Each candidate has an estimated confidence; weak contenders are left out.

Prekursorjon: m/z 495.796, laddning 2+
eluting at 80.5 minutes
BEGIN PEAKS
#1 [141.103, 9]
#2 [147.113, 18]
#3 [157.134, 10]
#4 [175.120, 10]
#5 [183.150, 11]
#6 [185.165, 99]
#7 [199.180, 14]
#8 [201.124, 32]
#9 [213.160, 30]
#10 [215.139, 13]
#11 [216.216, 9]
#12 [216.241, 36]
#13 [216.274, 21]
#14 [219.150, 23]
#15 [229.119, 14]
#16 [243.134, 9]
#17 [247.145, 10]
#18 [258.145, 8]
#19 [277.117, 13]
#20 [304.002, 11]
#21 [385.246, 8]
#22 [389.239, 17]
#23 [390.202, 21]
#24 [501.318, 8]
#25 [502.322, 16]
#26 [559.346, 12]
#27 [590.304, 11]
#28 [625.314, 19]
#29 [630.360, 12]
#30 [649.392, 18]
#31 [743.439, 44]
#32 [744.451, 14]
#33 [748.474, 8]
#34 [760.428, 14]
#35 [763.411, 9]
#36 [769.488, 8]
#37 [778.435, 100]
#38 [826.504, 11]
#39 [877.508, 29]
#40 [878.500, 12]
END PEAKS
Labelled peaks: y1 +K (147.113) | y3 +LE (389.239) | y4 +L (502.322) | y5 +F (649.392) | y6 +E (778.435) | y7 +V (877.508) | b2 +LV (213.160) | y2-H2O (258.145) | y6-H2O (760.428) | a2 (185.165) | internal VE-CO (201.124) | internal LE-CO (215.139) | internal VE (229.119) | internal LE (243.134) | internal EF (277.117) | internal EFL (390.202)
Candidate sequences: {"LVEFLLEK": 0.99}
Modified residues: none; Theoretical neutral mass: 989.5797 Da; Share of listed intensity explained: 57%; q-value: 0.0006; Neutral mass: 989.577 Da; Order not shown by the fragments: L6-E7

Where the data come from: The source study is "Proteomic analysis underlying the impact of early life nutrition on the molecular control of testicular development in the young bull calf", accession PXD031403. Sampled organism(s): Bos taurus. Holstein bull calves were fed a high or moderate plane of nutrition for the first 12 weeks of life. Testes parenchyma proteomes were compared to see how early life nutrition affects testicular development. Experimental condition: material: testes parenchyma. Digest: trypsin. Mass spectrometer Q Exactive, fragmentation HCD.